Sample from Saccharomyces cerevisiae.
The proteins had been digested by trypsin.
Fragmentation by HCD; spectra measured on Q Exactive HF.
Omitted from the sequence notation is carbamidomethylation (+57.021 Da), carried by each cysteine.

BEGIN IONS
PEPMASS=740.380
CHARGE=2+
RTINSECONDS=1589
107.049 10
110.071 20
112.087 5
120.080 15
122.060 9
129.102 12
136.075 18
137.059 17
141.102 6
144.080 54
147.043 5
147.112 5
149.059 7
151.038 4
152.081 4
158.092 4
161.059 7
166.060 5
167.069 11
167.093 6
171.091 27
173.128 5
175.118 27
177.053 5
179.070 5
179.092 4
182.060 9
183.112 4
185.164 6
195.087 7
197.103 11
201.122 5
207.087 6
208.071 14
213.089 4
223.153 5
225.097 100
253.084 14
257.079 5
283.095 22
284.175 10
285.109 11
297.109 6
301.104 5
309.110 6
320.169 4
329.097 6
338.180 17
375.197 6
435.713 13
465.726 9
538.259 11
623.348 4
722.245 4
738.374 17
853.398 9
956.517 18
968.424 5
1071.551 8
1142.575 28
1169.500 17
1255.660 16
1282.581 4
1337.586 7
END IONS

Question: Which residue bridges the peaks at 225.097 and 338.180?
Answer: The interval measures 113.083 and matches leucine or isoleucine (L/I), residue mass 113.084.

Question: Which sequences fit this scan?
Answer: SHIADSFVYVVSR
Chance of being right: 0.99

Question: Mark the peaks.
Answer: 110.071 [H immonium], 112.087 [R-NH3 immonium], 120.080 [F immonium], 136.075 [Y immonium], 158.092 [y1-NH3], 175.118 [y1], 197.103 [a2], 207.087 [b2-H2O], 225.097 [b2], 320.169 [b3-H2O], 338.180 [b3], 623.348 [y5], 956.517 [y8], 1142.575 [y10], 1255.660 [y11]

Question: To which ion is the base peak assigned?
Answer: That peak, m/z 225.097, is b2: the first 2 residues (SH), charge 1+.

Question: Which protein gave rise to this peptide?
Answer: Tryptophan synthase (TRP5, P00931), residues 168 to 180.